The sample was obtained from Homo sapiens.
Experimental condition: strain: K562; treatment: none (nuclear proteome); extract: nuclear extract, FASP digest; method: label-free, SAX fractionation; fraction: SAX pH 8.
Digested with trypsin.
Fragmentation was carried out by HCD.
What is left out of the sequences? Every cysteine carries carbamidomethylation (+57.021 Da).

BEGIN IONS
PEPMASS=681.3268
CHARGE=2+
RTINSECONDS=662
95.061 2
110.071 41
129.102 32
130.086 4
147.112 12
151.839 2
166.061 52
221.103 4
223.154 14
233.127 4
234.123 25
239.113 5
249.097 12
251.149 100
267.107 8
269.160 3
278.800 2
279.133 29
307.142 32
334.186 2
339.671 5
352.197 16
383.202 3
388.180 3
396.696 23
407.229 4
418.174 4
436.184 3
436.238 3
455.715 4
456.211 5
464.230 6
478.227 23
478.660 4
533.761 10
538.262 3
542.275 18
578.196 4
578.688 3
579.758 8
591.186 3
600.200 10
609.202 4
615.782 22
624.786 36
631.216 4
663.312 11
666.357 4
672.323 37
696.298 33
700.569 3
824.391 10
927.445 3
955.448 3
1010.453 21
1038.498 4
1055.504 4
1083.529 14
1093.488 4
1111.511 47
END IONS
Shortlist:
1) IHTGEKPYECK - fair, 65%
2) LHTGEKPYECK - speculative, 35%
Neutral mass: 1360.639 Da
Fragment assignments under the best match:
ion	m/z
H immonium	110.07
y1-H2O	129.10
y1-NH3	130.09
y1	147.11
int HT-H2O	221.10
a2	223.15
int HT	239.11
b2	251.15
y2	307.14
b3-H2O	334.19
b3	352.20
y3-H2O	418.17
y3	436.18
b5	538.26
y10-H2O^2	615.78
y10^2	624.79
b6	666.36
p-H2O^2	672.32
y5	696.30
y6	824.39
y8	1010.45
b9-NH3	1038.50
b9	1055.50
y9-H2O	1093.49
y9	1111.51